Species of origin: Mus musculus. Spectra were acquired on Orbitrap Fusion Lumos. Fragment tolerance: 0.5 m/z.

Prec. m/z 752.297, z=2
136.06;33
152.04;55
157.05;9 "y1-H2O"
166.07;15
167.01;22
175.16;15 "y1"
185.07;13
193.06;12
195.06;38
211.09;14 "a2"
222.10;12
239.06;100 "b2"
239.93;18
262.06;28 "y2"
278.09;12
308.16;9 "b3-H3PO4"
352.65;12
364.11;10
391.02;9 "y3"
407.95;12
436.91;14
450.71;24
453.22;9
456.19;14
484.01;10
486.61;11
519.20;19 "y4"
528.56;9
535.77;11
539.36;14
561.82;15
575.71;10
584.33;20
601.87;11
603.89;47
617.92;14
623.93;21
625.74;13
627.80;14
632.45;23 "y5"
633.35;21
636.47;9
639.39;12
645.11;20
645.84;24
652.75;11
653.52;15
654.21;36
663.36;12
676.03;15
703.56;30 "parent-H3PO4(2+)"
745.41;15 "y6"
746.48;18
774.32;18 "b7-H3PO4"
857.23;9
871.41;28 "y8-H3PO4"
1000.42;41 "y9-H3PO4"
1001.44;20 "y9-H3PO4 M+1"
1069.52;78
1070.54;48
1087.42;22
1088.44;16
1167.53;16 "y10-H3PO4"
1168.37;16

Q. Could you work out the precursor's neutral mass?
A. Multiplying (m/z − 1.00728) by 2 gives a neutral mass of 1502.579 Da.

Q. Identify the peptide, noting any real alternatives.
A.
1. THS[Phospho]EGS[Phospho]LLQESR (confident)

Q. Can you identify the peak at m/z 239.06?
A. m/z 239.06 is identified as b2, representing the first 2 residues (TH), charge 1+.